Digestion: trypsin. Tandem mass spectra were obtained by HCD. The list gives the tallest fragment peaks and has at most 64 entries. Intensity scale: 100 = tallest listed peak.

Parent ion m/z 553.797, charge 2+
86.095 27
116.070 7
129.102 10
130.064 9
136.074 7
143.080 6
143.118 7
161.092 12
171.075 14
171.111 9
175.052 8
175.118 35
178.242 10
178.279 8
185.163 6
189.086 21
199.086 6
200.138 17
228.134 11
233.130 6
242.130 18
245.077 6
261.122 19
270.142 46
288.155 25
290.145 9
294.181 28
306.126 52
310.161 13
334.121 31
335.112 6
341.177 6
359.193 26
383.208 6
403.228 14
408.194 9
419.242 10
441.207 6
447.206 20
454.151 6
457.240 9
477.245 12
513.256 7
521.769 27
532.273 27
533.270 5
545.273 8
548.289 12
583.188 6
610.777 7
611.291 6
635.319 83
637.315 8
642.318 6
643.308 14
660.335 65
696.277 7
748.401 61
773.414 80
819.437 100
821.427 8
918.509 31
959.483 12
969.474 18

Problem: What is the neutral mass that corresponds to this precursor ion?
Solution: 1105.579 Da. Working: subtract the proton mass 1.00728 from the m/z, then multiply by 2.

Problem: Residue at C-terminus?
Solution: Arginine, symbol R.

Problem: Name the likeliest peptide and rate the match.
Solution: STVAISEIMR, confident, 99%

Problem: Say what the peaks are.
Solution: y1 175.118, y3 419.242, y4 548.289, y5 635.319, y6 748.401, y7 819.437, y8 918.509, b2 189.086, b3 288.155, b4 359.193, b2-H2O 171.075, b3-H2O 270.142, b4-H2O 341.177, a2 161.092, internal VA-CO 143.118, internal VA 171.111, Imm-L/I 86.095
Probable second peptide in the scan: M[Oxidation]WLQEIDR/2 at m/z 553.77, with y2 290.145, b2 334.121, y3 403.228, b3 447.206, y4 532.273, y5 660.335, y6 773.414